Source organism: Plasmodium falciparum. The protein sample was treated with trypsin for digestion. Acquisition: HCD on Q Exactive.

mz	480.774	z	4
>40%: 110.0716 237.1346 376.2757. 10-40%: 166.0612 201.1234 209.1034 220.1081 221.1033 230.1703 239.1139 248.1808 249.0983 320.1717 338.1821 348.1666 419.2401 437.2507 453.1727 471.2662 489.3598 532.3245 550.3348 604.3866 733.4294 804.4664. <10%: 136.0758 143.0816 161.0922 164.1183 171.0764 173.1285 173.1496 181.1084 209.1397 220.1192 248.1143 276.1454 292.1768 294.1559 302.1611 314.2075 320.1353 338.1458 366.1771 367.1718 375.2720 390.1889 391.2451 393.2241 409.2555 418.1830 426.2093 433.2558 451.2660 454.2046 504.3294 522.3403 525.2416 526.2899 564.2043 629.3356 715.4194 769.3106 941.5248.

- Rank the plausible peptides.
  1. VHTVLISTQHAEDIK[TMT6plex] (very high)

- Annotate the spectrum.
  376.2757 -> y1, 489.3598 -> y2, 604.3866 -> y3, 733.4294 -> y4, 804.4664 -> y5, 941.5248 -> y6, 471.2662 -> y6²⁺, 629.3356 -> y9²⁺, 237.1346 -> b2, 338.1821 -> b3, 437.2507 -> b4, 550.3348 -> b5, 715.4194 -> y4-H2O, 526.2899 -> y7-H2O²⁺, 320.1717 -> b3-H2O, 419.2401 -> b4-H2O, 532.3245 -> b5-H2O, 209.1397 -> a2, 409.2555 -> a4, 522.3403 -> a5, 173.1285 -> int TV-CO, 181.1084 -> int HA-CO, 201.1234 -> int TV, 209.1034 -> int HA, 221.1033 -> int HT-H2O, 239.1139 -> int HT, 314.2075 -> int TVL, 320.1353 -> int HAE-H2O, 338.1458 -> int HAE, 367.1718 -> int TQH, 451.2660 -> int HTVL, 453.1727 -> int HAED, 454.2046 -> int STQH, 110.0716 -> imm H, 230.1703 -> tag ion

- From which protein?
  S-adenosylmethionine synthase (MAT, Q9GN14), residues 196 to 210.

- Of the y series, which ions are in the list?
  y1, y2, y3, y4, y5, y6 and y9.

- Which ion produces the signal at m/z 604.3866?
  The peak at m/z 604.3866 is the ion y3, which here means the last 3 residues (DIK), charge 1+.

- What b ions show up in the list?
  b2, b3, b4 and b5.